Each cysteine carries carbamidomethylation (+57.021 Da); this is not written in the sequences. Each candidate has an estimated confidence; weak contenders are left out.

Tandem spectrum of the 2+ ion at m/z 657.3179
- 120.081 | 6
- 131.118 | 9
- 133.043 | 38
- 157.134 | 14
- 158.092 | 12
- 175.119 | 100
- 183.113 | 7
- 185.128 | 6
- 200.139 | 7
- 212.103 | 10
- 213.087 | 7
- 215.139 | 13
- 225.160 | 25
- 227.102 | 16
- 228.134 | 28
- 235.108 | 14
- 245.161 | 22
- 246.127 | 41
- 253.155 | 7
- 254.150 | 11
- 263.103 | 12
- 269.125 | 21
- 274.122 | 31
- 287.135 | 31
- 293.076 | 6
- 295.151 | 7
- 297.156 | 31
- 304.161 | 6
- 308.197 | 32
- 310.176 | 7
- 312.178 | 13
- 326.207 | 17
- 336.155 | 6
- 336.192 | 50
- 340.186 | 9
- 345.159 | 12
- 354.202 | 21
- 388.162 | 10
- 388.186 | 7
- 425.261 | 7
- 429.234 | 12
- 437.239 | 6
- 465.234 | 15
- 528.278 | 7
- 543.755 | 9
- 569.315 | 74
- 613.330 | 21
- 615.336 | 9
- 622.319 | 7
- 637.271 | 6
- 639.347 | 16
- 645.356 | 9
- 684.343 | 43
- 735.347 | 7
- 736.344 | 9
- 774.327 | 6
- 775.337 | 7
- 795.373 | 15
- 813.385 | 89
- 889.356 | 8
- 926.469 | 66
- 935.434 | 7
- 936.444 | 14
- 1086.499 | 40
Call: (+43.01)-ALCIEDGSIHR
Estimated confidence: 99%
Elemental formula: C53H88N18O19S | Calculated mass: 1312.6194 Da | Precursor mass error: +1.4 ppm | Matched intensity: 51% | Backbone bonds with an ion: 8 of 10 | Protein match: Succinate dehydrogenase [ubiquinone] flavoprotein subunit, mitochondrial (SDHA, P31040) | Taxon: Homo sapiens | Precursor neutral mass: 1312.621 Da | Order taken from the database: A1-L2, G7-S8
Ions assigned: 175.119 -> y1 +R, 312.178 -> y2 +H, 425.261 -> y3 +I, 569.315 -> y5 +GS, 684.343 -> y6 +D, 813.385 -> y7 +E, 926.469 -> y8 +I, 1086.499 -> y9 +C, 543.755 -> y9++, 228.134 -> b2 +(+43.01)-AL, 388.162 -> b3 +C, 158.092 -> y1-NH3, 295.151 -> y2-NH3, 795.373 -> y7-H2O, 200.139 -> a2, 246.127 -> int(LC-CO), 274.122 -> int(LC), 133.043 -> immonium C(cam)

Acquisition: The material is from Homo sapiens. Spectra were acquired by HCD fragmentation.